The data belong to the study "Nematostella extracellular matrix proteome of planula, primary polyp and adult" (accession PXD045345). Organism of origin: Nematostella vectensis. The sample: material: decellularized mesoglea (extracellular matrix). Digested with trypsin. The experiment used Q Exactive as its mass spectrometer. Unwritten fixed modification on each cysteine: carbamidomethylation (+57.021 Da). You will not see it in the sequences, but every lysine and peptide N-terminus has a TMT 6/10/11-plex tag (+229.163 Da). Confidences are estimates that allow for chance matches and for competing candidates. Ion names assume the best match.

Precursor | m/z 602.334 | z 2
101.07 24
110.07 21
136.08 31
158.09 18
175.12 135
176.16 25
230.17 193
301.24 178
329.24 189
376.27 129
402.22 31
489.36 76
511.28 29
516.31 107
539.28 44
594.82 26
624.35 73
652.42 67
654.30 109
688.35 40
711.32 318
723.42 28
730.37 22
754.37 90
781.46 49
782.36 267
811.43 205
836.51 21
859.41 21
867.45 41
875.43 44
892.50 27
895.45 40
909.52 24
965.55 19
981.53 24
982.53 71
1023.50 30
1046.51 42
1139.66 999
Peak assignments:
158.09  y1-17
175.12  y1
230.17  cleaved tag
301.24  a1
329.24  b1
516.31  y4
624.35  b4-64
688.35  b4
723.42  b5-64
811.43  y7-64
836.51  b6-64
875.43  y7
965.55  b7-64
Candidate sequences:
  VPM(ox)DVLER, highly likely
Theoretical neutral mass: 1202.6532 Da
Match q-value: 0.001